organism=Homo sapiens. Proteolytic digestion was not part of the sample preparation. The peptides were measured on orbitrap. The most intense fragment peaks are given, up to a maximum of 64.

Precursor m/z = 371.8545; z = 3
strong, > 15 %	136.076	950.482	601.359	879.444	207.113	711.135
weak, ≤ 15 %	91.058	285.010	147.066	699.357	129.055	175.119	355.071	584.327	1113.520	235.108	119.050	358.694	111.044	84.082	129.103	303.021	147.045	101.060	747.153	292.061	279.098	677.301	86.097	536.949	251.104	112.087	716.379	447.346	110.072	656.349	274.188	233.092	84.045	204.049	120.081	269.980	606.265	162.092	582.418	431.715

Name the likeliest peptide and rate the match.
YAYDGNRVR
Match confidence: confident

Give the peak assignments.
112.087 is imm R-NH3; 136.076 is imm Y; 175.119 is y1; 207.113 is a2; 235.108 is b2; 251.104 is int. YD-CO; 274.188 is y2; 279.098 is int. YD; 358.694 is y6 2+; 431.715 is y7-NH3 2+; 584.327 is y5-NH3; 601.359 is y5; 699.357 is y6-NH3; 716.379 is y6; 879.444 is y7; 950.482 is y8

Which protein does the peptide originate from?
E3 ubiquitin-protein ligase RNF123 (RNF123, Q5XPI4), residues 171 to 179.